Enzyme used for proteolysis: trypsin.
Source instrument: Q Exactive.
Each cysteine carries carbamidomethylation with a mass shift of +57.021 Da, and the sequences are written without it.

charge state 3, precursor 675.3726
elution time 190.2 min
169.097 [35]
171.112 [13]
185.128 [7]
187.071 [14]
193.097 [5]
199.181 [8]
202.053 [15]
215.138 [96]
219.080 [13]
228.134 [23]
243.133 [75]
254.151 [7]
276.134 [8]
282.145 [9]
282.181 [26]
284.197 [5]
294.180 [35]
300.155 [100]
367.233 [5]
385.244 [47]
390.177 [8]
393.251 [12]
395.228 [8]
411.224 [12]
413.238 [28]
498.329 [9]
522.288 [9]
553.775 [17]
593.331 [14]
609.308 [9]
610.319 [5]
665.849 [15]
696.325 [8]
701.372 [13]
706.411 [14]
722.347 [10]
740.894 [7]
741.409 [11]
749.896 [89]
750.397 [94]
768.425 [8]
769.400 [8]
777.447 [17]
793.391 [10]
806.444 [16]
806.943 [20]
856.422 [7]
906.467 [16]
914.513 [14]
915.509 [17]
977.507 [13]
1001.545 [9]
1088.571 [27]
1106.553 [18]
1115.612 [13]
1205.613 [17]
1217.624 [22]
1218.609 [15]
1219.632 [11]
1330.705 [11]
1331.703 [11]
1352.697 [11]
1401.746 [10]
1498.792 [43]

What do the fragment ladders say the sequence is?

The precursor has m/z 675.3726 and charge 3+, which gives a neutral mass of 2023.096 Da.

Start at 19.018 (water plus a proton) and follow the y series from the C-terminus:
y2 294.180: +275.162 = a gap (could be F + K, in either order)
y3 393.251: +99.071 = V
y4 522.288: +129.037 = E
y5 593.331: +71.043 = A
y6 706.411: +113.080 = L/I
y7 777.447: +71.036 = A
y8 914.513: +137.066 = H
y9 1001.545: +87.032 = S
y10 1088.571: +87.026 = S
y11 1217.624: +129.053 = E
y12 1330.705: +113.081 = L/I
y13 1401.746: +71.041 = A
y14 1498.792: +97.046 = P
Remaining mass between the last y ion and MH+: 525.31 = a stretch of undetermined residues

The b ions, taken from the N-terminus, build up from a proton (1.007):
b2 243.133: +242.126 = a gap (could be E + L/I, or K + N, in either order)
b3 300.155: +57.022 = G
b4 413.238: +113.083 = L/I

Between the cleavages of b 413.238 and y 1498.792, by the precursor mass: 113.08 = L/I

That gives [242.126 Da]GLLPALESSHALAEV[275.162 Da]; these steps do not settle the rest. L stands for leucine or isoleucine, which have the same mass.

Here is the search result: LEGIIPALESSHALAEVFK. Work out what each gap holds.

242.126 = LE (calculated 242.127)
275.162 = FK (calculated 275.163)
Total: 2023.099 Da calculated, 2023.096 Da from the precursor.

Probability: 99%
Identified fragments: 169.097 internal PA | 171.112 internal GI | 185.128 internal AL | 187.071 internal EG | 215.138 a2 | 243.133 b2 | 282.145 b3-H2O | 282.181 internal IPA | 284.197 internal GII | 294.180 y2 | 300.155 b3 | 385.244 a4 | 393.251 y3 | 395.228 b4-H2O | 411.224 internal PALE | 413.238 b4 | 522.288 y4 | 593.331 y5 | 609.308 y11(2+) | 665.849 y12(2+) | 701.372 y13(2+) | 706.411 y6 | 740.894 y14-H2O(2+) | 749.896 y14(2+) | 750.397 y14(2+) iso1 | 777.447 y7 | 806.444 y15(2+) | 806.943 y15(2+) iso1 | 914.513 y8 | 1001.545 y9 | 1088.571 y10 | 1217.624 y11 | 1330.705 y12 | 1331.703 y12 iso1 | 1401.746 y13 | 1498.792 y14